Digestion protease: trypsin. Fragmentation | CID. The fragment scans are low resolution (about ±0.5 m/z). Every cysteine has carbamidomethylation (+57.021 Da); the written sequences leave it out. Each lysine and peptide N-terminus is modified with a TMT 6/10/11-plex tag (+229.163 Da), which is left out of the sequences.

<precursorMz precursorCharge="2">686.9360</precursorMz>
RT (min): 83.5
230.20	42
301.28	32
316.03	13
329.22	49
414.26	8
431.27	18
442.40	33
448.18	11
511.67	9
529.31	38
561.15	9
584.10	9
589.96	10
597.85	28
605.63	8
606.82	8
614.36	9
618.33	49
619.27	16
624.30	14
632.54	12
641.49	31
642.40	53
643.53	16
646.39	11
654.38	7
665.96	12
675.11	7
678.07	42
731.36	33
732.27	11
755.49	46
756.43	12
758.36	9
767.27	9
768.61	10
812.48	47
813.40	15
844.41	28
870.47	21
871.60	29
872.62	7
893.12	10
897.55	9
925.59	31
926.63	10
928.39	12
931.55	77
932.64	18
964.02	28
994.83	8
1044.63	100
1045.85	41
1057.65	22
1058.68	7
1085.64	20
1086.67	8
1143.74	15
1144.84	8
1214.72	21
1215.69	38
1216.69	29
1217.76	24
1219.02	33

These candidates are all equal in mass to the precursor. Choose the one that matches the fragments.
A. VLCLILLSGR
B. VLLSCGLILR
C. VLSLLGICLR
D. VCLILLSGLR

C. Compare the matched b and y ions: 4 for A, 7 for B, 15 for C and 4 for D.

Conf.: almost certain, 99%
Annotated peaks:
y3 +CLR	448.18
y4 +I	561.15
y5 +G	618.33
y6 +L	731.36
y7 +L	844.41
y8 +S	931.55
y9 +L	1044.63
b1 +V	329.22
b2 +L	442.40
b3 +S	529.31
b4 +L	642.40
b5 +L	755.49
b6 +G	812.48
b7 +I	925.59
b8 +C	1085.64
y3-NH3	431.27
b4-H2O	624.30
a1	301.28
a2	414.26
a4	614.36
a7	897.55
a8	1057.65
precursor-H2O++	678.07
y5 13C	619.27
b4 13C	643.53
y6 13C	732.27
b5 13C	756.43
b6 13C	813.40
b7 13C	926.63
y8 13C	932.64
b8 13C	1086.67